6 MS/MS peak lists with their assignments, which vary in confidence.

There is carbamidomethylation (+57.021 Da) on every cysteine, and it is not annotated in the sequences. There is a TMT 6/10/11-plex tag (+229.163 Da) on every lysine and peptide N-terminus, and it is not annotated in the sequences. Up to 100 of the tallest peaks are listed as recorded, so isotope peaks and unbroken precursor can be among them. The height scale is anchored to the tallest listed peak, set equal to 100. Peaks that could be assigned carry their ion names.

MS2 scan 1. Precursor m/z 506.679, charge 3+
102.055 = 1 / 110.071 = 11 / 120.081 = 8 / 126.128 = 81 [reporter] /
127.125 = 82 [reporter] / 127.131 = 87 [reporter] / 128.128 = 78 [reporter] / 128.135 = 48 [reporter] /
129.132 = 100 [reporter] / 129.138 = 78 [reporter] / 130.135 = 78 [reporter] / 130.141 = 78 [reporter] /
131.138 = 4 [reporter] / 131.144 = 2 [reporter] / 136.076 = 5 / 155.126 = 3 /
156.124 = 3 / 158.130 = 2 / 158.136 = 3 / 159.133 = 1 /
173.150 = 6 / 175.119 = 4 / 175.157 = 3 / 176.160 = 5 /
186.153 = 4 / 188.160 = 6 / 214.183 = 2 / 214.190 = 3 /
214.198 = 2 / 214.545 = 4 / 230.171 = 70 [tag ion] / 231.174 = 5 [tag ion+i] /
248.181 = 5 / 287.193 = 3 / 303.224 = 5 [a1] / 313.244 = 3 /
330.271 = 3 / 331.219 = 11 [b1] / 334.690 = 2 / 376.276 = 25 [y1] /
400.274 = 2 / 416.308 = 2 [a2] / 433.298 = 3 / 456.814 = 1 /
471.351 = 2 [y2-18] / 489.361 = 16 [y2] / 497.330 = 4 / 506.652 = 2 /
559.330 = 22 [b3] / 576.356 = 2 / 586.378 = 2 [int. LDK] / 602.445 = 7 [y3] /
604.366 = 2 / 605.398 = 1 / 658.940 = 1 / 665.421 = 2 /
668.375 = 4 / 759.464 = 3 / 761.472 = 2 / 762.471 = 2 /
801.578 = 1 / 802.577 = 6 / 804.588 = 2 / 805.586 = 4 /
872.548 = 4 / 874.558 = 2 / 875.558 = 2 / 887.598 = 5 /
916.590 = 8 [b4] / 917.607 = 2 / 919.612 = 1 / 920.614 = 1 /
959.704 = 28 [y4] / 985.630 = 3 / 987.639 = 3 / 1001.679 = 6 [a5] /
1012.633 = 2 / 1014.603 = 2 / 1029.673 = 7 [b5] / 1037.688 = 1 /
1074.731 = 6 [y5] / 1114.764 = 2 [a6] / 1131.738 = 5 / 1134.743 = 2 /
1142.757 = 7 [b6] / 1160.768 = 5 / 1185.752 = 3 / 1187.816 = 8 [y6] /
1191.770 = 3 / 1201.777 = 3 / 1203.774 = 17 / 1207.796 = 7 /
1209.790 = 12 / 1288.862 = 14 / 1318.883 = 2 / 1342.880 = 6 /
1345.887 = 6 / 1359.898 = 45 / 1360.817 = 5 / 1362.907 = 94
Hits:
  TLDKLLK | moderate
  TIDKILK | very low
Leucine and isoleucine cannot be told apart here.

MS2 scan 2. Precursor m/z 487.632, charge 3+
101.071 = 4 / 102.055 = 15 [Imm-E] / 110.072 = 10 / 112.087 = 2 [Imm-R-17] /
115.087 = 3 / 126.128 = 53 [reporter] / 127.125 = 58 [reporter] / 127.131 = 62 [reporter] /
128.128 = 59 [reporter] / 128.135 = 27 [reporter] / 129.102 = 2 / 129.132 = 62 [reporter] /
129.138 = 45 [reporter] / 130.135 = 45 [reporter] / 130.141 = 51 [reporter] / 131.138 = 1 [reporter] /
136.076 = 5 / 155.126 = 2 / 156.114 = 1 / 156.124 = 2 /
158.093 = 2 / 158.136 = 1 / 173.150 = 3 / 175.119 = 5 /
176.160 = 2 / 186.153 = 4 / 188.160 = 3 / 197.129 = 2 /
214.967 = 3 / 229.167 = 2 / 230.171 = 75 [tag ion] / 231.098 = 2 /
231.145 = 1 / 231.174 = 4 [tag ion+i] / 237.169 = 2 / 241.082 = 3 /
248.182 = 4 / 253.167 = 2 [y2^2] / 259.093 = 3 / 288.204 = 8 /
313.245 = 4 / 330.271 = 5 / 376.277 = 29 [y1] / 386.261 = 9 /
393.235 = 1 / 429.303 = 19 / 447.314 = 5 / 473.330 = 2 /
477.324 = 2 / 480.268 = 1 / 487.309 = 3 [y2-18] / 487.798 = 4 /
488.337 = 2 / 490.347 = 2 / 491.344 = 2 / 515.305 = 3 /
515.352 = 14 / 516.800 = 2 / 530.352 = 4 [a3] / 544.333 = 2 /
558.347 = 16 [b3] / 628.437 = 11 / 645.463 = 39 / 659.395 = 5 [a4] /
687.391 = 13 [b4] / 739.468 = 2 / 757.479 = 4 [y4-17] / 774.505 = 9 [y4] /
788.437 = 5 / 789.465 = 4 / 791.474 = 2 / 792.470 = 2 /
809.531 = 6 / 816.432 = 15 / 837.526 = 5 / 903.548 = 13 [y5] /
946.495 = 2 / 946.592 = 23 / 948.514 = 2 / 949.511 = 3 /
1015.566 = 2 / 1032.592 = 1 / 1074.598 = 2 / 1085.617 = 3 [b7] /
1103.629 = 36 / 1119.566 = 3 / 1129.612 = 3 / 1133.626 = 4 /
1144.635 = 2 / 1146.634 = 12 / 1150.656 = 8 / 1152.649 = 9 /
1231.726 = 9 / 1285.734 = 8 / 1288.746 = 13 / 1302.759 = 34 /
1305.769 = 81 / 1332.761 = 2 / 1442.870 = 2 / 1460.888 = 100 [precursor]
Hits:
  TNIELREK | very low

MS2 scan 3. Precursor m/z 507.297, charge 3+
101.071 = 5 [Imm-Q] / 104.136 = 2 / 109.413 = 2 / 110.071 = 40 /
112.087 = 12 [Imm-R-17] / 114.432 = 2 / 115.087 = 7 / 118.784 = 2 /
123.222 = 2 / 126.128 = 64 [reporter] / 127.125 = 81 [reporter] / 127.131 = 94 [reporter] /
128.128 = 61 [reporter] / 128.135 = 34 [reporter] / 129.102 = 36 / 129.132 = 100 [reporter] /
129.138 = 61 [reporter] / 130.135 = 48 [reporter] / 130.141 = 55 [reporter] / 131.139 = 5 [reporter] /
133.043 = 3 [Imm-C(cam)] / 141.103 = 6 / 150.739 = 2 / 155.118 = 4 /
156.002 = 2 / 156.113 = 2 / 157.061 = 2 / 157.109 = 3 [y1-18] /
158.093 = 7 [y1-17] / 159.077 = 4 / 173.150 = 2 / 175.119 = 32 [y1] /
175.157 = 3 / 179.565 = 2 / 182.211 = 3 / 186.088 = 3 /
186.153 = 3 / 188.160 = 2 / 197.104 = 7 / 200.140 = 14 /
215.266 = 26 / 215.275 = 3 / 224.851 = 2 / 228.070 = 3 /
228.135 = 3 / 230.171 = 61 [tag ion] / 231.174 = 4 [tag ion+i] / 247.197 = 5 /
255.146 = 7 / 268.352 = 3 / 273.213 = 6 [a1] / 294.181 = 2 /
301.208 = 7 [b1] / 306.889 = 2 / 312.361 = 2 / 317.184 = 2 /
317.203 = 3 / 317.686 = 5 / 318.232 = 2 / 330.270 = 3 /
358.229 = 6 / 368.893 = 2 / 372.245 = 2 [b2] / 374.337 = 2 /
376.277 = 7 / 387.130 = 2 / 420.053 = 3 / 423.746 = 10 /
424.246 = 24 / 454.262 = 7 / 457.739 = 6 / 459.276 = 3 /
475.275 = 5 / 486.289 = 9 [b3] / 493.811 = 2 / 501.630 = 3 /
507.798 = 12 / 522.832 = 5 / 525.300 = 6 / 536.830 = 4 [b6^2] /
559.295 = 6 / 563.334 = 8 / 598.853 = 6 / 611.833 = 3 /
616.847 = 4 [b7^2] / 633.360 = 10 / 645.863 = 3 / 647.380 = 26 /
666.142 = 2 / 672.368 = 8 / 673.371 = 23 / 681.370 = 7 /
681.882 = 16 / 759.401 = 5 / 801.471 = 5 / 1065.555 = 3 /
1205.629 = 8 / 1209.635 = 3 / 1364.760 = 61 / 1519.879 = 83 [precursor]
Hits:
  AANTQKCIR | moderate

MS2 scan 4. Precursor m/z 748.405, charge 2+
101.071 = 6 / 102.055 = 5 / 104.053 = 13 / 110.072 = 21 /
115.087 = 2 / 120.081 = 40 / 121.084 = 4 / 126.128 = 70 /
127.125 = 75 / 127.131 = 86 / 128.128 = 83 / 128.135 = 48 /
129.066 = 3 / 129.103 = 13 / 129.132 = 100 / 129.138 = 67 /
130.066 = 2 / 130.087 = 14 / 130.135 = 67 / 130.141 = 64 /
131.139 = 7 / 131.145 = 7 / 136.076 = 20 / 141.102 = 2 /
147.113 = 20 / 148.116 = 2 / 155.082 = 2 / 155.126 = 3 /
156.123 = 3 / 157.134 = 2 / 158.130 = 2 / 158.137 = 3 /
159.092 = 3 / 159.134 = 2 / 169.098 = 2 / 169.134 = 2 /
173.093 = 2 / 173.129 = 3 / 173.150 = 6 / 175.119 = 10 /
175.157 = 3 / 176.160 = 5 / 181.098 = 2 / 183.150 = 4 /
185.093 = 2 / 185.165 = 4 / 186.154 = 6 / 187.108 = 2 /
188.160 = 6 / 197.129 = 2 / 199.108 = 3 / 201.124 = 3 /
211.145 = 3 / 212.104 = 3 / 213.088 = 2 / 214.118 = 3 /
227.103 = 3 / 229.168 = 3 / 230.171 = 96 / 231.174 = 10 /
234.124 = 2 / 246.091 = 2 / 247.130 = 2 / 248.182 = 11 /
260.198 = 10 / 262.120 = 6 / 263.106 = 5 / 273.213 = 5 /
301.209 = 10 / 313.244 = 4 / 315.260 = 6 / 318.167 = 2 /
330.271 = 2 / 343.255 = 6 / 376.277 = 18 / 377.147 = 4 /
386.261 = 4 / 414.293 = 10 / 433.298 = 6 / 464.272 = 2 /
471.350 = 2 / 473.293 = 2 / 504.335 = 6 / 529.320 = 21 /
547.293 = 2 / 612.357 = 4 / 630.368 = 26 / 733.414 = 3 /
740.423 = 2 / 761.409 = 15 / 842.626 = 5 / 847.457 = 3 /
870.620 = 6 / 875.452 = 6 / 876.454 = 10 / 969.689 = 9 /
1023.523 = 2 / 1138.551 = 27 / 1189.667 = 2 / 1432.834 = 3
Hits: none found

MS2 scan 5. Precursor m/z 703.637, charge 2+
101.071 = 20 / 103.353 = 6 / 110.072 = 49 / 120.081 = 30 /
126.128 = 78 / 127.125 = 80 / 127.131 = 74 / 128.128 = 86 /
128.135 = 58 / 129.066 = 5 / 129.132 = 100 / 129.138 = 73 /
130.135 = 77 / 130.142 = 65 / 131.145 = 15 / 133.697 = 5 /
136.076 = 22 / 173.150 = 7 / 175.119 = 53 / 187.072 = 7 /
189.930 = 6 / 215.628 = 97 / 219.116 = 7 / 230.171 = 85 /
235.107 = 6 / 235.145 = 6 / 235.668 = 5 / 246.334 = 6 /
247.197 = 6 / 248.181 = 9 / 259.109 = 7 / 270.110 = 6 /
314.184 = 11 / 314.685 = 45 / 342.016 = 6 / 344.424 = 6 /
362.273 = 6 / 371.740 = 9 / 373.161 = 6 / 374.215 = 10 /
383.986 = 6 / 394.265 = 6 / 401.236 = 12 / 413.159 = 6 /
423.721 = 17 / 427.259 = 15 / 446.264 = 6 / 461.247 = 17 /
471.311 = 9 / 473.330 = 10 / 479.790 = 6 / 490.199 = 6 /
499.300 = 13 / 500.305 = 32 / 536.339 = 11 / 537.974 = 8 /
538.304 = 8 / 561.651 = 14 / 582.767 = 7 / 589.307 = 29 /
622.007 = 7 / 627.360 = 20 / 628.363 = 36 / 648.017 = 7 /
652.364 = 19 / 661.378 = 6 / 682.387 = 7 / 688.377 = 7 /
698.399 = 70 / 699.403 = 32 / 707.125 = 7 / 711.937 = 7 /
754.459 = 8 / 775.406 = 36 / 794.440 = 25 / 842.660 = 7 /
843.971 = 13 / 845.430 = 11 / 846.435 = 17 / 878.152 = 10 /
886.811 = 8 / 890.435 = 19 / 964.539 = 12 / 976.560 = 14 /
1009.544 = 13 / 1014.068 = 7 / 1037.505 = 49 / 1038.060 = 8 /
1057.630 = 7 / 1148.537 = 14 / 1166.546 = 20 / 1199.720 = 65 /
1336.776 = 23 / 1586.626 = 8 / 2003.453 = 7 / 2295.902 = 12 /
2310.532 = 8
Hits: no confident match

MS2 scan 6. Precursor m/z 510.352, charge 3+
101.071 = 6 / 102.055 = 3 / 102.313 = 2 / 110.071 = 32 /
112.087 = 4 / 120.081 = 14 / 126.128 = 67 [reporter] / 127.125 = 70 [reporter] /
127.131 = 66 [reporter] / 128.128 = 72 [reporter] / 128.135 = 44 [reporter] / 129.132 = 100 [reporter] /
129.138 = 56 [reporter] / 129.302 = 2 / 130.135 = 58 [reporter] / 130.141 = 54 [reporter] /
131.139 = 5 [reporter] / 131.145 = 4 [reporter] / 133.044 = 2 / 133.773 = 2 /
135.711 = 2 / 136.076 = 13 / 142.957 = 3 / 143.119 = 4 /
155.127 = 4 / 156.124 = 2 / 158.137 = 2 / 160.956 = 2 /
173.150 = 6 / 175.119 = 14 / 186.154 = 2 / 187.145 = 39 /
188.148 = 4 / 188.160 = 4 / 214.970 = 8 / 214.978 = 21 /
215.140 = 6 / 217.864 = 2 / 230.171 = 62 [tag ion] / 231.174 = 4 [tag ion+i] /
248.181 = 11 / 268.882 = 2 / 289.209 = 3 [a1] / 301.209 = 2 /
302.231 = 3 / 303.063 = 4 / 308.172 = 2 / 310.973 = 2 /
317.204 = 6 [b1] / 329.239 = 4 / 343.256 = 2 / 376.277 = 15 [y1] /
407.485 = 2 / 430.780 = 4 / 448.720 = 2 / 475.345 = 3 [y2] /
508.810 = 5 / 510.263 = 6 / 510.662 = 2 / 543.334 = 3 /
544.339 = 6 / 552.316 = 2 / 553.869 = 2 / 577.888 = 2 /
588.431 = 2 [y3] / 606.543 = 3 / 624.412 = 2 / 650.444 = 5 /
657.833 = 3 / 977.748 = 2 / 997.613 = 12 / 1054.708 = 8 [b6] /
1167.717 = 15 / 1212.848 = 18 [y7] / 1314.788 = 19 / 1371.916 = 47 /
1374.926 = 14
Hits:
  SPGKLLVK | low

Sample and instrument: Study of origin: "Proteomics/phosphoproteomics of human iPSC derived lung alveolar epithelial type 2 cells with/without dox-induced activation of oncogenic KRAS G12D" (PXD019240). Taxon: Homo sapiens. Proteolysis was carried out with trypsin. Source instrument: Q Exactive HF-X. Processing: isotope clusters collapsed and converted to charge 1; other peaks left as measured.